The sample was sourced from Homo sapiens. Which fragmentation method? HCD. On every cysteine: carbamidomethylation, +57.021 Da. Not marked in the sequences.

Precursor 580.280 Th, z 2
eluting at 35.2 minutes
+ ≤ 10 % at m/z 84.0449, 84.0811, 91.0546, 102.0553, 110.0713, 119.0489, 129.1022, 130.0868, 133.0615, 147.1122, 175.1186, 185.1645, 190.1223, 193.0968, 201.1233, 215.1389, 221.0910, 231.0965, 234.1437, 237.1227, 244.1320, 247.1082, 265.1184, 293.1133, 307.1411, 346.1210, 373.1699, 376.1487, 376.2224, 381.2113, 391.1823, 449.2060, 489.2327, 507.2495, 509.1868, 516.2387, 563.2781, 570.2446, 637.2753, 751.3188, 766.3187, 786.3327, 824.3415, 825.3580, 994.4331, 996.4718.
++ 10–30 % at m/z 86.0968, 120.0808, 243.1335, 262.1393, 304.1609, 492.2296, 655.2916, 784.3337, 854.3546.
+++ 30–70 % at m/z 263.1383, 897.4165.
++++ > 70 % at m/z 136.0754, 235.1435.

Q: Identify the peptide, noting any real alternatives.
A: YVIEYTEDK
Match probability: 99%

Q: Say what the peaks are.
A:
147.1122 y(1)
262.1393 y(2)
391.1823 y(3)
492.2296 y(4)
655.2916 y(5)
784.3337 y(6)
897.4165 y(7)
263.1383 b(2)
376.2224 b(3)
129.1022 y(1)-H2O
130.0868 y(1)-NH3
373.1699 y(3)-H2O
637.2753 y(5)-H2O
766.3187 y(6)-H2O
235.1435 a(2)
215.1389 internal IE-CO
231.0965 internal TE
237.1227 internal YT-CO
243.1335 internal IE
247.1082 internal YT-H2O
265.1184 internal YT
293.1133 internal EY
346.1210 internal TED
509.1868 internal YTED
84.0449 E-H2O immonium
84.0811 K-NH3 immonium
86.0968 L/I immonium
102.0553 E immonium
136.0754 Y immonium

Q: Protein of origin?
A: Zinc finger CCCH-type antiviral protein 1 (ZC3HAV1, Q7Z2W4), residues 889 to 897.